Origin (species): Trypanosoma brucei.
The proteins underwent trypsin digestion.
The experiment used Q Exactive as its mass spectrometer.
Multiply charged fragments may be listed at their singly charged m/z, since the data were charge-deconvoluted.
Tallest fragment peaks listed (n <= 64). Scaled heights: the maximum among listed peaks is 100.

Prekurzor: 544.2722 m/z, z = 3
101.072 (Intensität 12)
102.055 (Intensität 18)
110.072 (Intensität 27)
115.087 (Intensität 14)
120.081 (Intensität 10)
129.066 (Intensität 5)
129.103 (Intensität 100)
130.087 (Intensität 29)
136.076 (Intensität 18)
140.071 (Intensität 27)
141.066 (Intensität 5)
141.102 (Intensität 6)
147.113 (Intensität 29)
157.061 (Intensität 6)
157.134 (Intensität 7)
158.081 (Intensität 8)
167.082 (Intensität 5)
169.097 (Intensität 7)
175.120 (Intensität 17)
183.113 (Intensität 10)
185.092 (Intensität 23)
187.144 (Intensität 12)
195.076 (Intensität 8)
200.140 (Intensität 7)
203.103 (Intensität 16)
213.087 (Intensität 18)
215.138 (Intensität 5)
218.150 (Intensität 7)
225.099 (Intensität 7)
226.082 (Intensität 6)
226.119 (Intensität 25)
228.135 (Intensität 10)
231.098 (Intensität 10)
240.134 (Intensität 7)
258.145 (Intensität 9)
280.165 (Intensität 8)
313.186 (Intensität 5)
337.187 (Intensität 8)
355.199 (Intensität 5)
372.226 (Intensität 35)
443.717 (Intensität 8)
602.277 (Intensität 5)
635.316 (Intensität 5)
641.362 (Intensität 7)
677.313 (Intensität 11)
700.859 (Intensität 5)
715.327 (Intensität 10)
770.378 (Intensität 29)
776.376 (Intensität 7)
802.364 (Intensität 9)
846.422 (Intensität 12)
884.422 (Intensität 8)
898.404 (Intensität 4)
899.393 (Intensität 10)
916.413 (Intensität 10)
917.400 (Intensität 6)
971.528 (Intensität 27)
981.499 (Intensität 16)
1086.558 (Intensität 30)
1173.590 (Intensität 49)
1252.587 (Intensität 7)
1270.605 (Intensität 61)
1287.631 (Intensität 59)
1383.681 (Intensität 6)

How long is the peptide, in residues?
A total of 15 residues.

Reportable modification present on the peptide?
No, nothing to report.

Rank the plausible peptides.
ETLNSDSSRPATPQK - secure

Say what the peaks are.
  101.072 imm Q
  102.055 a(1)+
  129.103 y(1)-H2O+
  130.087 y(1)-NH3+
  141.102 PA-CO internal
  147.113 y(1)+
  169.097 PA internal
  187.144 TL-CO internal
  203.103 a(2)+
  213.087 b(2)-H2O+
  215.138 TL internal
  226.119 PQ internal
  228.135 y(4)-H2O++
  231.098 b(2)+
  258.145 y(2)-NH3+
  355.199 y(3)-NH3+
  372.226 y(3)+
  635.316 y(12)-H2O++
  641.362 y(6)+
  700.859 y(13)++
  971.528 y(9)+
  1086.558 y(10)+
  1173.590 y(11)+
  1270.605 y(12)-NH3+
  1287.631 y(12)+
  1383.681 y(13)-NH3+

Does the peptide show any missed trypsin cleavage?
None.

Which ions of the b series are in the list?
b2.

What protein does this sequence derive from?
Starmaker (Tb03.30P12.690, Q57ZC1), residues 228 to 242.